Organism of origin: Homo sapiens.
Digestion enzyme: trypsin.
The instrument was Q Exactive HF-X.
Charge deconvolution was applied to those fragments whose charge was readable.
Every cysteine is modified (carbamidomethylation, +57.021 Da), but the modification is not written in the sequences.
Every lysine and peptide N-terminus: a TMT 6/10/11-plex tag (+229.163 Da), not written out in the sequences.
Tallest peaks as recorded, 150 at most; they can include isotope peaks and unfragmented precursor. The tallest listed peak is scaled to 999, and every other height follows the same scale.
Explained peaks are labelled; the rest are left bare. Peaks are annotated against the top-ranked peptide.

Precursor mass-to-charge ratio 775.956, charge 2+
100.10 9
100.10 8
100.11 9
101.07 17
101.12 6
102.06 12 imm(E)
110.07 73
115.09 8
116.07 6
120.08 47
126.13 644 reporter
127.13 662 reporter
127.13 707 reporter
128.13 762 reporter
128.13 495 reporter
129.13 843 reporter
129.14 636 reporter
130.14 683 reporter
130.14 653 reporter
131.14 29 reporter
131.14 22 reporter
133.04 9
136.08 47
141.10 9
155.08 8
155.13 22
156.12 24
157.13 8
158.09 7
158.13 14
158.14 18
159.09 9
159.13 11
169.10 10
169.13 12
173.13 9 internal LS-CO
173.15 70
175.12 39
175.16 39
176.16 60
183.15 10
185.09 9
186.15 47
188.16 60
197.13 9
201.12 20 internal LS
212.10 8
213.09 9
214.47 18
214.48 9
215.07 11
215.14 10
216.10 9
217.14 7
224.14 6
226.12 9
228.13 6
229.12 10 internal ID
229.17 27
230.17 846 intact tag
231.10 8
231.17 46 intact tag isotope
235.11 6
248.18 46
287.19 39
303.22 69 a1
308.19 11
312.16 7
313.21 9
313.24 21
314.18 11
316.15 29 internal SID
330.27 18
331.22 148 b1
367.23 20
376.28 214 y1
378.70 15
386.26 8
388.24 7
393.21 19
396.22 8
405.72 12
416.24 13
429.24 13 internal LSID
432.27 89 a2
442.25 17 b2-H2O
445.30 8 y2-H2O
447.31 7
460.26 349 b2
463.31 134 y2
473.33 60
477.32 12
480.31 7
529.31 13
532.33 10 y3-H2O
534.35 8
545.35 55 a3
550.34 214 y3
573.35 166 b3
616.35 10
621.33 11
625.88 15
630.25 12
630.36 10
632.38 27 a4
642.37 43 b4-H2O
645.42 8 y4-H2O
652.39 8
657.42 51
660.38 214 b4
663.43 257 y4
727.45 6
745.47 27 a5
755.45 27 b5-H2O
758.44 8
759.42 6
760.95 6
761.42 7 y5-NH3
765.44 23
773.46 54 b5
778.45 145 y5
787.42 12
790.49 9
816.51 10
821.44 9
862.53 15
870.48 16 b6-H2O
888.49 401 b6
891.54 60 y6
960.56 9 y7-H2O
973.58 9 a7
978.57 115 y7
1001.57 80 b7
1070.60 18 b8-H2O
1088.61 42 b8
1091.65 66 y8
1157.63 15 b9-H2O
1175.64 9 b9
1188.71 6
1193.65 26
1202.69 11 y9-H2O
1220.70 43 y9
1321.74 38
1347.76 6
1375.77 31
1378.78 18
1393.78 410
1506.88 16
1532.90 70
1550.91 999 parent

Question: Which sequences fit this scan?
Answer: TELSIDISSK
Estimated probability: 99%

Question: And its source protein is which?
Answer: Septin-9 (SEPTIN9, Q9UHD8), residues 108 to 117.